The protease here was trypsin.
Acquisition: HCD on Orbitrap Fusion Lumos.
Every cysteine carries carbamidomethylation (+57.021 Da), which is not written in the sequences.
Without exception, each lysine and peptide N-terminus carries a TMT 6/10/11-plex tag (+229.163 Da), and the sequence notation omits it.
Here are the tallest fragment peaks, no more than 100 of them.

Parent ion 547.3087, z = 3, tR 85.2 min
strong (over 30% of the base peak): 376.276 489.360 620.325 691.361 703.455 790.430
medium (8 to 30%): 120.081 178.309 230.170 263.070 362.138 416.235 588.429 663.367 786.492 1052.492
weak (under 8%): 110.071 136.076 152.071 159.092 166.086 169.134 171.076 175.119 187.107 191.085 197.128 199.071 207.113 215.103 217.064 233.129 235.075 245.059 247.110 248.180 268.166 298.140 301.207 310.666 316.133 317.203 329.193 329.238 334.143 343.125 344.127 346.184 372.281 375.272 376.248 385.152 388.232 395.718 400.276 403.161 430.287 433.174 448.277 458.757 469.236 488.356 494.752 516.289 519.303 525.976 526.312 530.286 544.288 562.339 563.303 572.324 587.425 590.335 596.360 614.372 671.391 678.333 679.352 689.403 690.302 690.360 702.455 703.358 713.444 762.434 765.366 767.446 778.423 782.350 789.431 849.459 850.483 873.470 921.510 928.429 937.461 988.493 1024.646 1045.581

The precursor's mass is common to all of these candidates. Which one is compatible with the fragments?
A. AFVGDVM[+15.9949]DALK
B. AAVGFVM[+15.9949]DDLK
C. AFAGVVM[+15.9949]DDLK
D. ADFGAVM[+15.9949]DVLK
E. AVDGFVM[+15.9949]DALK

Result: D, ADFGAVM[+15.9949]DVLK. The b and y ion matches total 5 for A, 4 for B, 6 for C, 13 for D and 7 for E.

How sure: 99%
Fragment ions: 120.081 immonium F, 187.107 internal DV-CO, 215.103 internal DV, 230.170 whole tag, 235.075 internal M[+15.9949]D-CO, 247.110 internal VM[+15.9949], 263.070 internal M[+15.9949]D, 301.207 b1, 362.138 internal VM[+15.9949]D, 376.276 y1, 416.235 b2, 433.174 internal AVM[+15.9949]D, 489.360 y2, 525.976 precursor-CH4SO+++, 526.312 precursor-CH4SO+++ iso1, 563.303 b3, 588.429 y3, 620.325 b4, 663.367 a5, 691.361 b5, 703.455 y4, 762.434 a6, 786.492 y5-CH4SO, 790.430 b6, 850.483 y5, 873.470 b7-CH4SO, 937.461 b7, 988.493 b8-CH4SO, 1052.492 b8